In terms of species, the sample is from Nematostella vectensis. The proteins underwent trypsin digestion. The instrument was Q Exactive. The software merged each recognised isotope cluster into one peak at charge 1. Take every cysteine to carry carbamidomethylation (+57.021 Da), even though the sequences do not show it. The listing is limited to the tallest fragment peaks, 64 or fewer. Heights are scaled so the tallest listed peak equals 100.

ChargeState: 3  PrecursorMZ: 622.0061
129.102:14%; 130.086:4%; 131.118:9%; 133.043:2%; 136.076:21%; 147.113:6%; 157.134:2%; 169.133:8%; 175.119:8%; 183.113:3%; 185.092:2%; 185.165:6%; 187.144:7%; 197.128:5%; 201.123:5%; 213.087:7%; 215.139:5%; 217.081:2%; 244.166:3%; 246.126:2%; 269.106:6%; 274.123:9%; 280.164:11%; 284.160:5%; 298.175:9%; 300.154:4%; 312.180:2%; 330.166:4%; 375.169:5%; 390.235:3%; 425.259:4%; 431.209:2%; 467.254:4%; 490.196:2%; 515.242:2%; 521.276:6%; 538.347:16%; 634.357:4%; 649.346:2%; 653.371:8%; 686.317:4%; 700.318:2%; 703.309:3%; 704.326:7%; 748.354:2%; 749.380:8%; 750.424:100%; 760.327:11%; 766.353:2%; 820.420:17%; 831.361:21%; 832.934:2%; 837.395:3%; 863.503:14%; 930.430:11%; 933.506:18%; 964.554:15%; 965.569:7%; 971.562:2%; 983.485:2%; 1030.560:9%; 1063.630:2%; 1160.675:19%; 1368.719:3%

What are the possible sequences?
LCTLDTPVTLPDIIHR, firm

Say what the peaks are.
ion	m/z
y1 +R	175.12
y2 +H	312.18
y3 +I	425.26
y4 +I	538.35
y5 +D	653.37
y6 +P	750.42
y7 +L	863.50
y8 +T	964.55
y9 +V	1063.63
y10 +P	1160.68
b2 +LC	274.12
b3 +T	375.17
b6 +LDT	704.33
b6-H2O	686.32
b9-H2O	983.49
a2	246.13
internal PV-CO	169.13
internal VT-H2O	183.11
internal PD-CO	185.09
internal TL-CO	187.14
internal PV	197.13
internal VT	201.12
internal PD	213.09
internal TL	215.14
internal DT	217.08
internal TPV-H2O	280.16
internal TPV	298.18
internal TLD	330.17
internal CTLD	490.20
immonium C(cam)	133.04

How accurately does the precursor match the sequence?
Calculated m/z 622.0047 implies an error of +2.2 ppm.

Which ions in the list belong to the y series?
y1, y2, y3, y4, y5, y6, y7, y8, y9 and y10.